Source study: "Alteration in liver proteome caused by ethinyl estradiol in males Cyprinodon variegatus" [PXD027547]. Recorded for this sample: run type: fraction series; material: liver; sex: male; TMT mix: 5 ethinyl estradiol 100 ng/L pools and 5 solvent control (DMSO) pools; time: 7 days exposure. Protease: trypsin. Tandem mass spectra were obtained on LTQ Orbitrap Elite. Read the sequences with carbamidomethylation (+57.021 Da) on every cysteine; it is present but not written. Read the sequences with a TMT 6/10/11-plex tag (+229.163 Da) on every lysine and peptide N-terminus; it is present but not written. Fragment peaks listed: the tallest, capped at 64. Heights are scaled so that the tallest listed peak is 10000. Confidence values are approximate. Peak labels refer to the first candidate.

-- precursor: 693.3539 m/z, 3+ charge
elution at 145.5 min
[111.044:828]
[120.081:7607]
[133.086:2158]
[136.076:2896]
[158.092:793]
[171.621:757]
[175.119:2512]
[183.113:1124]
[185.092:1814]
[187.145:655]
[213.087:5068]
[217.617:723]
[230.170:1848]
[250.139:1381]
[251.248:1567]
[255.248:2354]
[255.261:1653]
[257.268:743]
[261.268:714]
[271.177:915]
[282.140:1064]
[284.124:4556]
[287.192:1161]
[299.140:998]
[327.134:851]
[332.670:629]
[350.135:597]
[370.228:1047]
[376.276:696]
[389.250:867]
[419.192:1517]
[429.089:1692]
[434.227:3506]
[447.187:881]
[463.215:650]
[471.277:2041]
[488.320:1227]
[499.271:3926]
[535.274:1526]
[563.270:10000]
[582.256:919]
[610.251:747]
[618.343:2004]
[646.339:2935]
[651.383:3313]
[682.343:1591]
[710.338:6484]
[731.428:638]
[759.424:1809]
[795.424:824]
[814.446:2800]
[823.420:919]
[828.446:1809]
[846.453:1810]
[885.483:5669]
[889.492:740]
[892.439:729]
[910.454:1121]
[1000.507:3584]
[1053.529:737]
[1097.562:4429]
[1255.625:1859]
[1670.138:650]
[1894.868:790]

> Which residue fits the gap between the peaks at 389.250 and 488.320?
Gap: 99.070 | Match: valine (V) | Residue mass: 99.068

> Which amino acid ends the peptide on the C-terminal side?
Arginine, written R.

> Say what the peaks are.
563.270 (b3); 120.081 (imm F); 710.338 (b4); 885.483 (y7); 213.087 (int. PD); 284.124 (int. APD); 1097.562 (y9); 499.271 (b3-64); 1000.507 (y8); 434.227 (b2); 651.383 (y5); 646.339 (b4-64); 136.076 (imm Y); 814.446 (y6); 175.119 (y1); 1255.625 (y11); 230.170 (cleaved tag); 185.092 (int. PD-28); 846.453 (b6-64); 759.424 (b5-64); 682.343 (a4); 535.274 (a3); 488.320 (y4); 287.192 (b1); 910.454 (b6); 370.228 (b2-64); 299.140 (int. YY-28); 823.420 (b5); 271.177 (y2-17); 447.187 (int. PDAY); 389.250 (y3); 327.134 (int. YY); 795.424 (a5); 158.092 (y1-17); 610.251 (int. PDAYY); 892.439 (b6-18); 350.135 (int. DAY)

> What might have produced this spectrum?
GM[+15.9949]EFLSAPDAYYVTLR
Posterior probability: 99%

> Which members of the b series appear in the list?
b1, b2, b3, b4, b5 and b6.